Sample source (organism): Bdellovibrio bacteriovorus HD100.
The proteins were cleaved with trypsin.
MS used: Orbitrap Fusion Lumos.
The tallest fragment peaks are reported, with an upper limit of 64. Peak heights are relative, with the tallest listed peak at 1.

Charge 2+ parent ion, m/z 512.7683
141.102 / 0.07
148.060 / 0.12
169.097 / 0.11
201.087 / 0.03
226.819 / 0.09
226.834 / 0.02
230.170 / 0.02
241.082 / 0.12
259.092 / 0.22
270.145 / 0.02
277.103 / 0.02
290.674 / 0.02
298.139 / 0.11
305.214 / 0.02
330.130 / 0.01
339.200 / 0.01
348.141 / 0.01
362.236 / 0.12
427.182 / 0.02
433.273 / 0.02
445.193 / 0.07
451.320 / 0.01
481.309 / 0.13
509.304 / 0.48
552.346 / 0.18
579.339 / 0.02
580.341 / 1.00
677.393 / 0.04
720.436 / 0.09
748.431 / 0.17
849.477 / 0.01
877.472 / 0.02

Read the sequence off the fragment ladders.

For the precursor at m/z 512.7683 in charge state 2+, the neutral mass is 1023.522 Da.

y series from the C-terminal end, starting value H2O + H+ (19.018):
y1 148.060: +129.042 = E
y2 277.103: +129.043 = E
y3 348.141: +71.038 = A
y4 445.193: +97.052 = P
Subtract the last y ion from the whole peptide (MH+): 579.34 = possibly F + Q, after taking off the terminal +304.21

Reading the b ions from the N-terminus, with a proton (1.007) as the start:
b1 362.236: +361.229 = G with the terminal +304.21
b2 509.304: +147.068 = F
b3 580.341: +71.037 = A
b4 677.393: +97.052 = P
b5 748.431: +71.038 = A
b6 877.472: +129.041 = E
Spacing between the final b ion and MH+ minus water: 129.05 = E

The spectrum is assigned to [TMTpro]-GFAPAEE, calculated mass 1023.520 Da.

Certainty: 99%
Ion assignments:
- int. AP-CO, 141.102
- y1, 148.060
- int. AP, 169.097
- int. AE, 201.087
- y2-H2O, 259.092
- y2, 277.103
- int. PAE, 298.139
- cleaved tag, 305.214
- y3-H2O, 330.130
- y3, 348.141
- b1, 362.236
- y4-H2O, 427.182
- y4, 445.193
- a2, 481.309
- b2, 509.304
- a3, 552.346
- b3, 580.341
- b4, 677.393
- a5, 720.436
- b5, 748.431
- a6, 849.477
- b6, 877.472